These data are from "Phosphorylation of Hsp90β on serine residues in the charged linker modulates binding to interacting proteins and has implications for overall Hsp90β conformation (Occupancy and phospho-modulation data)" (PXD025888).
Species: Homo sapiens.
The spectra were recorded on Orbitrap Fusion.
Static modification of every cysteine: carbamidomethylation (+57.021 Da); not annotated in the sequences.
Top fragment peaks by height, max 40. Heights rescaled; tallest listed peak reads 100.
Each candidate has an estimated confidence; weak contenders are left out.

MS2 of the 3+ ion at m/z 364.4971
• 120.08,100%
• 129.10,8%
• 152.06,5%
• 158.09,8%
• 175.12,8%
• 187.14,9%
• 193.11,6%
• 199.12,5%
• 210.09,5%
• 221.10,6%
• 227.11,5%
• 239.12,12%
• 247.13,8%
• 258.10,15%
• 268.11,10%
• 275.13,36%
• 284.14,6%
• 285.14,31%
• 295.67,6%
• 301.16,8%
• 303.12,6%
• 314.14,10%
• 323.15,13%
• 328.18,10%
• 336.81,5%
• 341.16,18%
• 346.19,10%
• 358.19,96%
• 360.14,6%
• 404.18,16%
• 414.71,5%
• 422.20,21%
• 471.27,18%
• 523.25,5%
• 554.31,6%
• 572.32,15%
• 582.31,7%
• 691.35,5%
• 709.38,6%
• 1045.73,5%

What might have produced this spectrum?
FHHTIGGS(+79.97)R
Assignment confidence: confident, 99%

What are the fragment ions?
y1 175.12
y7(2+) 404.18
b2 285.14
b3 422.20
b4 523.25
y1-NH3 158.09
y3-H3PO4 301.16
y4-H3PO4 358.19
y5-H3PO4 471.27
y6-H3PO4 572.32
y7-H3PO4 709.38
int HT-H2O 221.10
int HT 239.12
int HH-CO 247.13
int HH 275.13
immonium F 120.08

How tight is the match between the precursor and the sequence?
Calculated m/z 364.4976 implies an error of -1.3 ppm.

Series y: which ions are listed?
y1 and y7.